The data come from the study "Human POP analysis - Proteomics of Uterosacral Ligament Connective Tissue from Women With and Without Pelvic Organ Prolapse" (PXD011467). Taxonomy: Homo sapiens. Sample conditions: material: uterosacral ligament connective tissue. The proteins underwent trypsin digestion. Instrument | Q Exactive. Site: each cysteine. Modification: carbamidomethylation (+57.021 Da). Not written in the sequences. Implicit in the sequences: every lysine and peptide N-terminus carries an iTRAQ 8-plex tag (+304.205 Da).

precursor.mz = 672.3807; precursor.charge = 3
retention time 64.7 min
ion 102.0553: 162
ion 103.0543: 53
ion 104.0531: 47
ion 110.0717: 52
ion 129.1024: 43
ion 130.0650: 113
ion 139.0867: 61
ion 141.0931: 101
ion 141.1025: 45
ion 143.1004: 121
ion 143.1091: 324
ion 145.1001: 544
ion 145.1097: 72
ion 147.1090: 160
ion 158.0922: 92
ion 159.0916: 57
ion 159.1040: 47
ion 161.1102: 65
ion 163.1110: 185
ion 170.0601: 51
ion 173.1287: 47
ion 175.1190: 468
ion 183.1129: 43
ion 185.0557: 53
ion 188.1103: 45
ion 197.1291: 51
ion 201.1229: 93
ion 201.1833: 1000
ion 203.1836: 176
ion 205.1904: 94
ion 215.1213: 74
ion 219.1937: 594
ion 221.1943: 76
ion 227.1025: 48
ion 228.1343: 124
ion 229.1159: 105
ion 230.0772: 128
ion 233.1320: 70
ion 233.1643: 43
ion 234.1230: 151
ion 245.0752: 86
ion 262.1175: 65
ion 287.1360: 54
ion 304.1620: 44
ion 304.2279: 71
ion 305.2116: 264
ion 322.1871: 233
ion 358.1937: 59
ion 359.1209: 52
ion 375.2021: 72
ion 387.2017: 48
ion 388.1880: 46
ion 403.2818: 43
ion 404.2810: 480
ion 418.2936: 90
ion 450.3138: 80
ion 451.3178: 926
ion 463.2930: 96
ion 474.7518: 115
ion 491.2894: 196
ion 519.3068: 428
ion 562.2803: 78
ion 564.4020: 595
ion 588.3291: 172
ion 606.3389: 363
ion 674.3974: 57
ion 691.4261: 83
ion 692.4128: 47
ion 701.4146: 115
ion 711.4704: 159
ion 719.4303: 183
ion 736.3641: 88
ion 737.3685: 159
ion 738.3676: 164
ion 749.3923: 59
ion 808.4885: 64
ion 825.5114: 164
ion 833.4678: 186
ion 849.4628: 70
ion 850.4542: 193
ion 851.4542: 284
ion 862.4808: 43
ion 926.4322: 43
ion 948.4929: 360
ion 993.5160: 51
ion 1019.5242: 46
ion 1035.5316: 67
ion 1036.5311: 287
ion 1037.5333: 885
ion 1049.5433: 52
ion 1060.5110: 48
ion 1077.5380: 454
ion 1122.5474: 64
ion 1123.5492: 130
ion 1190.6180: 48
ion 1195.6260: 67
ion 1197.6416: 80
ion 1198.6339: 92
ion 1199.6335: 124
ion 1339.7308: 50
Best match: VDSLNDEINFLK (prob. 0.99)
Modified residues: only the fixed ones
Formula: C76[13C]14H147N21[15N]2O28
Share of listed intensity explained: 35%
Cleavages seen: 11 of 11
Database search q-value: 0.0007
Organism: Homo sapiens
Measured neutral mass: 2014.120 Da
Order not shown by the fragments: none
Explained peaks: 451.3178: y1; 564.4020: y2; 404.2810: b1; 1077.5380: b7; 519.3068: b2; 606.3389: b3; 948.4929: b6; 305.2116: intact tag; 833.4678: b5; 719.4303: b4; 588.3291: b3-18; 825.5114: y4; 102.0553: imm(E); 711.4704: y3; 701.4146: b4-18; 691.4261: a4; 375.2021: int. INF; 808.4885: y4-17; 1049.5433: a7; 359.1209: int. NDE; 1060.5110: b7-17; 1190.6180: b8